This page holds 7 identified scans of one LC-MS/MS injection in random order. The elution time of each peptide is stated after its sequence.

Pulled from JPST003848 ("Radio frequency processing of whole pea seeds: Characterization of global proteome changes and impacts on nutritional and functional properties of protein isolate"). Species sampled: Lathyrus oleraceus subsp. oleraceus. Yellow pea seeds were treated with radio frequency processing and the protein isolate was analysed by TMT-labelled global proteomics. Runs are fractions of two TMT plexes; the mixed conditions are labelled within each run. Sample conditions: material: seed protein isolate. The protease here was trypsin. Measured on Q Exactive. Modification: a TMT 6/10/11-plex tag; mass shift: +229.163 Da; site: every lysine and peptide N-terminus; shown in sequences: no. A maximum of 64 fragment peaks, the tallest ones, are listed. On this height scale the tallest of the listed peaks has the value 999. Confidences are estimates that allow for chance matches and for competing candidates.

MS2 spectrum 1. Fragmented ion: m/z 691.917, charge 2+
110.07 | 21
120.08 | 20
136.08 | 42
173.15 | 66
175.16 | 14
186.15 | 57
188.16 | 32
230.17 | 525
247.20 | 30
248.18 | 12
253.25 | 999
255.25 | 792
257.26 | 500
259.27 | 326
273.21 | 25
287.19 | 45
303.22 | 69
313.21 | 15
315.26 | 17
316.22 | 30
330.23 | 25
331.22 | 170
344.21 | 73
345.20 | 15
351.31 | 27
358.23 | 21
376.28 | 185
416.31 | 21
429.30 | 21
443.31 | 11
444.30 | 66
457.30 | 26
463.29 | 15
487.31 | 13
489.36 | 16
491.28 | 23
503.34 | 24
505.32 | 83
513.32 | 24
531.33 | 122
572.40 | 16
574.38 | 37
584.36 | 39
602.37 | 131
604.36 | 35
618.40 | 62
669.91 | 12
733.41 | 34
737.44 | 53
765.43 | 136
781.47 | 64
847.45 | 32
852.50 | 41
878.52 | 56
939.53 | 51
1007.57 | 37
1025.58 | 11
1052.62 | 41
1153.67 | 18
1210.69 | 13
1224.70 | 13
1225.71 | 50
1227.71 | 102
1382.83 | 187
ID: TLSAYLEK
Estimated probability: 99%
Annotated peaks: 376.28 y1, 505.32 y2, 618.40 y3, 781.47 y4, 852.50 y5, 939.53 y6, 1052.62 y7, 331.22 b1, 444.30 b2, 531.33 b3, 602.37 b4, 765.43 b5, 878.52 b6, 1007.57 b7, 487.31 y2-H2O, 513.32 b3-H2O, 584.36 b4-H2O, 303.22 a1, 416.31 a2, 503.34 a3, 574.38 a4, 737.44 a5, 1382.83 prec, 136.08 imm. Y, 230.17 tag ion
Recorded at 53.9 min

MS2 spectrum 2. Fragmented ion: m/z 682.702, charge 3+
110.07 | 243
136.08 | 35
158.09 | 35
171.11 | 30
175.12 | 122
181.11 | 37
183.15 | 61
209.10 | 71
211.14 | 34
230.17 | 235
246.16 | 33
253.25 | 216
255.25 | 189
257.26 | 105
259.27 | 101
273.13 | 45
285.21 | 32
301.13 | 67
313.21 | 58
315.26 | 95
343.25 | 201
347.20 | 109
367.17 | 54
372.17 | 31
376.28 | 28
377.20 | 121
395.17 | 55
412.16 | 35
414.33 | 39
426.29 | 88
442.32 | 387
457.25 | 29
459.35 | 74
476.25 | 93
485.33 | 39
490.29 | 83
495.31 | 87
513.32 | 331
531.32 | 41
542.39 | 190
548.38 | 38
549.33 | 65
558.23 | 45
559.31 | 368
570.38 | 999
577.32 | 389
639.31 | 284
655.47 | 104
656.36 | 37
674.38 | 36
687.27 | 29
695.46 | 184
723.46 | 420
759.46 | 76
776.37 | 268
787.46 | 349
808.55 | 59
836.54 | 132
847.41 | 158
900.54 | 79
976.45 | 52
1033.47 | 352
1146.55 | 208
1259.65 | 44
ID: M(ox)LSPLILGEAHYETAR
Estimated probability: 99%
Annotated peaks: 175.12 y1, 246.16 y2, 347.20 y3, 476.25 y4, 639.31 y5, 776.37 y6, 847.41 y7, 976.45 y8, 1033.47 y9, 1146.55 y10, 1259.65 y11, 377.20 b1, 490.29 b2, 577.32 b3, 674.38 b4, 787.46 b5, 900.54 b6, 158.09 y1-NH3, 426.29 b2-CH4SO, 513.32 b3-CH4SO, 559.31 b3-H2O, 656.36 b4-H2O, 723.46 b5-CH4SO, 836.54 b6-CH4SO, 549.33 a3, 759.46 a5, 171.11 internal LG, 181.11 internal AH-CO, 183.15 internal PL-CO, 209.10 internal AH, 211.14 internal PL, 273.13 internal HY-CO, 301.13 internal HY, 372.17 internal AHY, 395.17 internal GEAH, 110.07 imm. H, 136.08 imm. Y, 230.17 tag ion
Recorded at 55.6 min

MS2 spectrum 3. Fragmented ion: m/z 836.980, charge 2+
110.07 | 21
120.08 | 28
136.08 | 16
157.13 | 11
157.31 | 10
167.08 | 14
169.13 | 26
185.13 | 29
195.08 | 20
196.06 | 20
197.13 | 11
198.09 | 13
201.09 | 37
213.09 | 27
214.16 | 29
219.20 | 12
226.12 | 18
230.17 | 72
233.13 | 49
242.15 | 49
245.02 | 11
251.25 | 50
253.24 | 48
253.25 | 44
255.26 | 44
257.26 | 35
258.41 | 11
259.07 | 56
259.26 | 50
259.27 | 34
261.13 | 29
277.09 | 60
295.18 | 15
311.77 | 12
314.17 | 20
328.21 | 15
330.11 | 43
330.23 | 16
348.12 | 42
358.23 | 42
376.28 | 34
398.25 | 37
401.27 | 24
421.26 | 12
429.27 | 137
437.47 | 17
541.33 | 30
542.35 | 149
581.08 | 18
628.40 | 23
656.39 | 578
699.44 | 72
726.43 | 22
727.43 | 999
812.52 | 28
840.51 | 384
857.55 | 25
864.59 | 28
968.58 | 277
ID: GAALNAIQIAEM(ox)LL
Estimated probability: 99%
Annotated peaks: 358.23 b2, 429.27 b3, 542.35 b4, 656.39 b5, 727.43 b6, 840.51 b7, 968.58 b8, 330.23 a2, 401.27 a3, 628.40 a5, 699.44 a6, 812.52 a7, 157.13 internal AL-CO, 185.13 internal AL, 201.09 internal AE, 214.16 internal IQ-CO, 233.13 internal M(ox)L-CO, 242.15 internal IQ, 259.07 internal EM(ox)-H2O, 261.13 internal M(ox)L, 277.09 internal EM(ox), 314.17 internal IAE, 330.11 internal AEM(ox)-H2O, 348.12 internal AEM(ox), 230.17 tag ion
Recorded at 105.7 min

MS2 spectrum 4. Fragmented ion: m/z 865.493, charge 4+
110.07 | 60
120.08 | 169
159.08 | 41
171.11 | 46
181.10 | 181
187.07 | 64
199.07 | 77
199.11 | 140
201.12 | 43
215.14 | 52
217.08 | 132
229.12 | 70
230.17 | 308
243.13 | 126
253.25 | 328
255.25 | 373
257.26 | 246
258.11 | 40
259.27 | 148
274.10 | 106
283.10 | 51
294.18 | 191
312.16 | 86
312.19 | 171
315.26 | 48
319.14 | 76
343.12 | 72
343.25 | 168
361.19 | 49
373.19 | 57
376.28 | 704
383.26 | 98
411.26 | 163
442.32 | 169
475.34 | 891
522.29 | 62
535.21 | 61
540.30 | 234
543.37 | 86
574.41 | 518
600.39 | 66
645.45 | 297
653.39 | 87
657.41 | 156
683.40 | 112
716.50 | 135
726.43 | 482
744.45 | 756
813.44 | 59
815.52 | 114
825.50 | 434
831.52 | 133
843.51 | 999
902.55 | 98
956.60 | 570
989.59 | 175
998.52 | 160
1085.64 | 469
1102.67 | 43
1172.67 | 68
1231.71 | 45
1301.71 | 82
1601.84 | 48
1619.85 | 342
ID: IVTGGSVLESEGNFVVPTIVEISADAAVVK
Estimated probability: 99%
Annotated peaks: 376.28 y1, 475.34 y2, 574.41 y3, 645.45 y4, 831.52 y6, 902.55 y7, 989.59 y8, 1102.67 y9, 1231.71 y10, 343.25 b1, 442.32 b2, 543.37 b3, 600.39 b4, 657.41 b5, 744.45 b6, 843.51 b7, 956.60 b8, 1085.64 b9, 1172.67 b10, 1301.71 b11, 1619.85 b14, 726.43 b6-H2O, 825.50 b7-H2O, 1601.84 b14-H2O, 315.26 a1, 815.52 a7, 159.08 internal TG, 171.11 internal AV, 181.10 internal PT-H2O, 187.07 internal EG, 199.07 internal ES-H2O, 199.11 internal PT, 201.12 internal VT, 215.14 internal TI, 217.08 internal ES, 229.12 internal VE, 243.13 internal LE, 258.11 internal ADA, 274.10 internal SEG, 294.18 internal PTI-H2O, 312.19 internal PTI, 319.14 internal GNF, 361.19 internal NFV, 411.26 internal VPTI, 540.30 internal PTIVE, 653.39 internal PTIVEI, 120.08 imm. F, 230.17 tag ion
Recorded at 100.1 min

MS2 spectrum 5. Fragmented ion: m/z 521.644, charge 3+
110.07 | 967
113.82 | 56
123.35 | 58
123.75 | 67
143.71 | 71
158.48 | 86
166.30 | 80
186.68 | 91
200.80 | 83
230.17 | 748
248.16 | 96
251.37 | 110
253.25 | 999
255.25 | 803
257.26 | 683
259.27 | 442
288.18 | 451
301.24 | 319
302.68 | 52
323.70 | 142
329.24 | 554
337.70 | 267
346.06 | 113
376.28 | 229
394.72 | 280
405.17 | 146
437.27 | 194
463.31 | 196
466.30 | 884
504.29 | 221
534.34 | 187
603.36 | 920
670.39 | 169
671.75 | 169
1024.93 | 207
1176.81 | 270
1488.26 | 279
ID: VHHANIQASK
Estimated probability: 99%
Annotated peaks: 376.28 y1, 463.31 y2, 534.34 y3, 329.24 b1, 466.30 b2, 603.36 b3, 337.70 b4²⁺, 394.72 b5²⁺, 301.24 a1, 110.07 imm. H, 230.17 tag ion
Recorded at 19.3 min

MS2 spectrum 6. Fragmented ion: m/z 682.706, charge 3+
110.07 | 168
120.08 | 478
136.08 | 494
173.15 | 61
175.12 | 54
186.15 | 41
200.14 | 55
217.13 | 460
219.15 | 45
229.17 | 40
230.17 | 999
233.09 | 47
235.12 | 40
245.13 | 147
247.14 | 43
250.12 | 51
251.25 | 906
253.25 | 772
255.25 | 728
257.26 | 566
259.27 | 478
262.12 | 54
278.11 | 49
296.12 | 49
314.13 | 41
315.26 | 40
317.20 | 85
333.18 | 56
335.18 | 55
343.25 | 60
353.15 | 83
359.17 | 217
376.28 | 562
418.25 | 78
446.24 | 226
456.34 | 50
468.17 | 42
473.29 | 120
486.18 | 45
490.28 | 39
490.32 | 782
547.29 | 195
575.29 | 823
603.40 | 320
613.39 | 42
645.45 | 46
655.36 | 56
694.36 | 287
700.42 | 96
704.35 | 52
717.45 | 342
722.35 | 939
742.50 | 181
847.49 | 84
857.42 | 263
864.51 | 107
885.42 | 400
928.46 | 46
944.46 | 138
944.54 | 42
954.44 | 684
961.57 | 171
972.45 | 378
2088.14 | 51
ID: SEEFYSLPFNLNK
Estimated probability: 99%
Annotated peaks: 376.28 y1, 490.32 y2, 603.40 y3, 717.45 y4, 864.51 y5, 961.57 y6, 317.20 b1, 446.24 b2, 575.29 b3, 722.35 b4, 885.42 b5, 972.45 b6, 473.29 y2-NH3, 700.42 y4-NH3, 847.49 y5-NH3, 944.54 y6-NH3, 704.35 b4-H2O, 954.44 b6-H2O, 418.25 a2, 547.29 a3, 694.36 a4, 857.42 a5, 944.46 a6, 217.13 internal PF-CO, 245.13 internal PF, 262.12 internal FN, 359.17 internal PFN, 120.08 imm. F, 136.08 imm. Y, 230.17 tag ion
Recorded at 75.3 min

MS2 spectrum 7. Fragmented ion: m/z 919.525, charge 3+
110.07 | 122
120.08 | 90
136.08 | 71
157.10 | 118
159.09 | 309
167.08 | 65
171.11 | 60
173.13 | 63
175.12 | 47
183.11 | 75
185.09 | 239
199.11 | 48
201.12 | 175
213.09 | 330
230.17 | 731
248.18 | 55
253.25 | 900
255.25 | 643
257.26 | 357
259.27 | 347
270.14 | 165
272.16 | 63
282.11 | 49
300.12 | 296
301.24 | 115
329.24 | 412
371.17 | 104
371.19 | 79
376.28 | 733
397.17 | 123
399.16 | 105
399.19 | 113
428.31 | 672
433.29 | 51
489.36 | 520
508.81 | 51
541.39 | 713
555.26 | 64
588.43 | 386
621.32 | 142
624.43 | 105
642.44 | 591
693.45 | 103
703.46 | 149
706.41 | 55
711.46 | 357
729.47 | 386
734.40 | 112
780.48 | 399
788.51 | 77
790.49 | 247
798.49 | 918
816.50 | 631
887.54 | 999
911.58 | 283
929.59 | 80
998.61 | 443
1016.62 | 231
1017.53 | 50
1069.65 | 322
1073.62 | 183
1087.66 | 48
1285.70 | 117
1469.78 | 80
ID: VVITSSISAVTPSPDWPSDVIK
Estimated probability: 99%
Annotated peaks: 376.28 y1, 489.36 y2, 588.43 y3, 703.46 y4, 790.49 y5, 887.54 y6, 1073.62 y7, 1285.70 y9, 1469.78 y11, 329.24 b1, 428.31 b2, 541.39 b3, 642.44 b4, 729.47 b5, 816.50 b6, 929.59 b7, 1016.62 b8, 1087.66 b9, 624.43 b4-H2O, 711.46 b5-H2O, 798.49 b6-H2O, 911.58 b7-H2O, 998.61 b8-H2O, 1069.65 b9-H2O, 301.24 a1, 788.51 a6, 157.10 internal PS-CO, 167.08 internal PS-H2O, 171.11 internal AV, 173.13 internal SI-CO, 183.11 internal SI-H2O, 185.09 internal PS, 199.11 internal TP, 201.12 internal SI, 213.09 internal PD, 272.16 internal ISA, 282.11 internal SPD-H2O, 300.12 internal SPD, 371.17 internal WPS, 397.17 internal PSPD, 399.16 internal PDW, 399.19 internal PSDV, 159.09 imm. W, 230.17 tag ion
Recorded at 82.9 min